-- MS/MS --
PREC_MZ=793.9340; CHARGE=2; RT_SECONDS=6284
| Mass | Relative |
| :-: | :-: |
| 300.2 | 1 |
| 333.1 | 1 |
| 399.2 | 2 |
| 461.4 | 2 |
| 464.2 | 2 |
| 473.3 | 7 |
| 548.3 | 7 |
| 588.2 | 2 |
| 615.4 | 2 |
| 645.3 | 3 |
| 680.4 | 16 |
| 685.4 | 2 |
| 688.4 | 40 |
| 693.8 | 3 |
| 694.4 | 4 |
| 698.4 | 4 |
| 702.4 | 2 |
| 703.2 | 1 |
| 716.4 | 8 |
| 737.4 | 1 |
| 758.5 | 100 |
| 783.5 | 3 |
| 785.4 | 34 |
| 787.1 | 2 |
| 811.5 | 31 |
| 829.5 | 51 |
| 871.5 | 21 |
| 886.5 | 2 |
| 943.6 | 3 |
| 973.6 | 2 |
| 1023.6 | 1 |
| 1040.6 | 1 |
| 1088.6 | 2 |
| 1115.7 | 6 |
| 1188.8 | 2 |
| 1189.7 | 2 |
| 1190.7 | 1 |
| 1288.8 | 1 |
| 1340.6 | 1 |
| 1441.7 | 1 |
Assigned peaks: 461.4 y4; 548.3 y5; 758.5 y7; 871.5 y8; 1188.8 y11; 693.8 y13²⁺; 399.2 b4; 615.4 b6; 716.4 b7; 829.5 b8; 698.4 b7-H2O; 811.5 b8-H2O; 1189.7 y11+i
Likeliest peptide: SIVVTDTIPLSQDAK
Est. probability: 99%
Close rivals: none close
Mods: none; Chemical formula: C69H119N17O25; Theoretical neutral mass: 1585.8563 Da; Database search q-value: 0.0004; Source protein: Ribose-phosphate pyrophosphokinase (prs, S7UPD3); Neutral mass: 1585.853 Da; Order taken from the database: S1-I2, T5-D6, P9-L10, Q12-K15

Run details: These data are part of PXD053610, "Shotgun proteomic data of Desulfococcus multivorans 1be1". The specimen is from Desulfococcus multivorans DSM 2059. Experimental condition: strain: 1be1 (DSM 2059); material: cells; extract: whole-cell lysate, tryptic digest (soluble proteins, shotgun). Peptides were produced with trypsin as the protease. Recorded on Bruker Daltonics amaZon series. Fragment masses are of low resolution, good to about 0.5 m/z.